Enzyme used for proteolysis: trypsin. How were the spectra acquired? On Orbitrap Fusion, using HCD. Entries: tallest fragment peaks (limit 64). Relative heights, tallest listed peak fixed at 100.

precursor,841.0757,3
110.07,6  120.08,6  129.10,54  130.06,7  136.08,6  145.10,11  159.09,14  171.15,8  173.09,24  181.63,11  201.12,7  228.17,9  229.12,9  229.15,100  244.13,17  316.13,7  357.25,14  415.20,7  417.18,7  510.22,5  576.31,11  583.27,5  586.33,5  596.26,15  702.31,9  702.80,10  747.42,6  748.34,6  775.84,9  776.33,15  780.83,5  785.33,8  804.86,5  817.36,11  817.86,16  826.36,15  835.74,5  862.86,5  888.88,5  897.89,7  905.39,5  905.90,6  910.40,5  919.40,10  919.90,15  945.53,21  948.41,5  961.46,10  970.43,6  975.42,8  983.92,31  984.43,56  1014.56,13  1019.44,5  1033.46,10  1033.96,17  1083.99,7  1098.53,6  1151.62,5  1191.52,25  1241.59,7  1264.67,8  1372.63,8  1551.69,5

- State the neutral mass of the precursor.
  2520.205 Da, from (m/z − 1.00728) × 3.

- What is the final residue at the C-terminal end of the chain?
  Residue: leucine or isoleucine (L/I).

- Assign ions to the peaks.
  110.07 = imm. H, 120.08 = imm. F, 136.08 = imm. Y, 145.10 = a2, 159.09 = imm. W, 173.09 = b2, 201.12 = int. EV-CO, 228.17 = int. VK, 229.12 = int. EV, 229.15 = y2, 244.13 = b3, 316.13 = int. WE, 357.25 = y3, 415.20 = int. WEV, 417.18 = int. TWE, 583.27 = b6-H2O, 596.26 = b11++, 702.31 = b13++, 702.80 = b13++ isotope, 748.34 = b7, 775.84 = b14++, 776.33 = b14++ isotope, 817.36 = b15-H2O++, 817.86 = b15-NH3++, 826.36 = b15++, 910.40 = b16-H2O++, 919.40 = b16++, 919.90 = b16++ isotope, 961.46 = b9, 983.92 = b17++, 984.43 = b17++ isotope, 1033.46 = b18++, 1033.96 = b18++ isotope, 1191.52 = b11

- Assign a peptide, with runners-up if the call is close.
    TAAYGHFGRDDPDFTWEVVKPL, 0.99

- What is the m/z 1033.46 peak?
  Peak m/z 1033.46 -> b18++: the first 18 residues (TAAYGHFGRDDPDFTWEV), charge 2+.

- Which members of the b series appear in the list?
  b2, b3, b7, b9, b11, b13, b14, b15, b16, b17 and b18.

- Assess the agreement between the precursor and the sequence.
  The calculated m/z equals 841.0764; accordingly, the error equals -0.8 ppm.

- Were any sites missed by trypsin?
  The sequence shows 1: after R9.